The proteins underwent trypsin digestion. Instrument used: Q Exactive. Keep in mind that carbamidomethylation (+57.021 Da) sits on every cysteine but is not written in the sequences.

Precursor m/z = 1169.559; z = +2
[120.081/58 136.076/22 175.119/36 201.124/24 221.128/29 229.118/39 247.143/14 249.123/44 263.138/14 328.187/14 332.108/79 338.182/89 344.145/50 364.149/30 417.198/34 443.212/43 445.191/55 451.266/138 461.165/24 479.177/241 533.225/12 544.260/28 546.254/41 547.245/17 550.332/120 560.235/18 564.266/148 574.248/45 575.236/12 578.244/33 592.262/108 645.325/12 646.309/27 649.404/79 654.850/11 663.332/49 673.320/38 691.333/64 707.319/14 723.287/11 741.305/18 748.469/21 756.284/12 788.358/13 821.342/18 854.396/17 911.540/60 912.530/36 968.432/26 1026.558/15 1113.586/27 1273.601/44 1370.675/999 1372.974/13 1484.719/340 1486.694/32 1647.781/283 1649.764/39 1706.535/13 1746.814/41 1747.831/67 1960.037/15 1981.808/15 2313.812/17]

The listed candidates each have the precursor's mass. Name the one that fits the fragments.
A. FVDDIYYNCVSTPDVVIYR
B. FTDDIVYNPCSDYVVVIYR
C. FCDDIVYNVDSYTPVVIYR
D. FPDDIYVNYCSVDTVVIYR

B, FTDDIVYNPCSDYVVVIYR. b and y ion matches: 6 for A, 19 for B, 5 for C and 5 for D.

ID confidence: 99%
Fragment ions: 120.081 imm(F); 136.076 imm(Y); 175.119 y1; 201.124 internal DI-CO; 221.128 a2; 229.118 internal DI; 249.123 b2; 263.138 internal VY; 328.187 internal DIV; 332.108 internal TDD; 338.182 y2; 344.145 internal DDI; 364.149 b3; 443.212 internal DDIV; 445.191 internal TDDI; 451.266 y3; 461.165 b4-H2O; 479.177 b4; 550.332 y4; 564.266 a5; 574.248 b5-H2O; 592.262 b5; 649.404 y5; 663.332 a6; 673.320 b6-H2O; 691.333 b6; 748.469 y6; 854.396 b7; 911.540 y7; 968.432 b8; 1026.558 y8; 1113.586 y9; 1370.675 y11; 1484.719 y12; 1647.781 y13